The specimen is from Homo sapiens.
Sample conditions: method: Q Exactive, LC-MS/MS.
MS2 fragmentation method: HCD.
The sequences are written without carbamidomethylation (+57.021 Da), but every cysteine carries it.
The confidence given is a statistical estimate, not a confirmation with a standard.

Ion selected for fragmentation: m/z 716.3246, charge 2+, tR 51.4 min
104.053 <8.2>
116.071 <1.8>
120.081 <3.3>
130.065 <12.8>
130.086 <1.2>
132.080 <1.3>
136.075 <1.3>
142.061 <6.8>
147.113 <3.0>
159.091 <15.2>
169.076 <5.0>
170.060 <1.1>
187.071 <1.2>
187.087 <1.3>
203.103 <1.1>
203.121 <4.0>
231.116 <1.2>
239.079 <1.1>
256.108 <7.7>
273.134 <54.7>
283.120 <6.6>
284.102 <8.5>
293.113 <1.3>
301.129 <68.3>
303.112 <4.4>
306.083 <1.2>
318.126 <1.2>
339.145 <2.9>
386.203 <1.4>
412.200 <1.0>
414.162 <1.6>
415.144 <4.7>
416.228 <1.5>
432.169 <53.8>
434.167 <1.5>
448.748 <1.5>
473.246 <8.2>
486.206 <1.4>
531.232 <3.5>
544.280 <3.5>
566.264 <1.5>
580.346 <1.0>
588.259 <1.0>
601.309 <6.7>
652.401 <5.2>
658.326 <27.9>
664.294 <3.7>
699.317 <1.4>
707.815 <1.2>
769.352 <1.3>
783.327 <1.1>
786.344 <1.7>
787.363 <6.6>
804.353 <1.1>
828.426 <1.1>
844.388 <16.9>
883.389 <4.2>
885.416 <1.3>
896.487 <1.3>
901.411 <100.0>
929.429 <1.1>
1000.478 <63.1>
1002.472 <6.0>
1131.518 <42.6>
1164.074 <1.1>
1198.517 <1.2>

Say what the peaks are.
104.053 M immonium, 116.071 y_1, 159.091 W immonium, 187.071 internal GE, 203.103 y_2, 203.121 internal MV-CO, 231.116 internal MV, 273.134 a_2, 283.120 b_2-H2O, 284.102 b_2-NH3, 301.129 b_2, 318.126 internal WM, 414.162 b_3-H2O, 415.144 b_3-NH3, 416.228 y_4, 432.169 b_3, 473.246 y_5, 544.280 y_6, 566.264 y_13 2+, 588.259 b_5, 601.309 y_7, 658.326 y_8, 707.815 p-NH3 2+, 769.352 y_9-H2O, 787.363 y_9, 844.388 y_10, 901.411 y_11, 1000.478 y_12, 1131.518 y_13

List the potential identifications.
#1 NWMVGGEGGAGGRSP | 99%

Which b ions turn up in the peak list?
b2, b3 and b5.